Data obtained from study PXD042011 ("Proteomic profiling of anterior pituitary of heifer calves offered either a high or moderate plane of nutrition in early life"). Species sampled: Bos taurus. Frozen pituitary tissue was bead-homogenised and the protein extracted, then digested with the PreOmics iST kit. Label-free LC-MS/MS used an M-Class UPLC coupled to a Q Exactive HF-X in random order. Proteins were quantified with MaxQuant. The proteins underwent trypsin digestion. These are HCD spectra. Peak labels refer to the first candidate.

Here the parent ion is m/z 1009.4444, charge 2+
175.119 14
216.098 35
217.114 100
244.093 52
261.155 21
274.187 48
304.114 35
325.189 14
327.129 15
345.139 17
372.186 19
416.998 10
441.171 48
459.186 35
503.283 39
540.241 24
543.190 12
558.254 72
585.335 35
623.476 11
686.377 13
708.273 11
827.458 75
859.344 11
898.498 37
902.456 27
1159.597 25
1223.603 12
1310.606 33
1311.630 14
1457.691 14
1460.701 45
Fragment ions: 175.119: y1, 274.187: y2, 585.335: y5, 686.377: y6, 902.456: y8, 1310.606: y12, 1457.691: y13, 708.273: b6, 372.186: y3-17, 543.190: b5-18
Candidate: ADMDQFSSSFSETPVDVR
Est. probability: 90%
Modifications: none; Formula: C85H128N22O33S; Calculated monoisotopic mass: 2016.8735 Da; Mass error: +0.4 ppm; Intensity explained: 23%; Cleavages seen: 7 of 17; Measured neutral mass: 2016.874 Da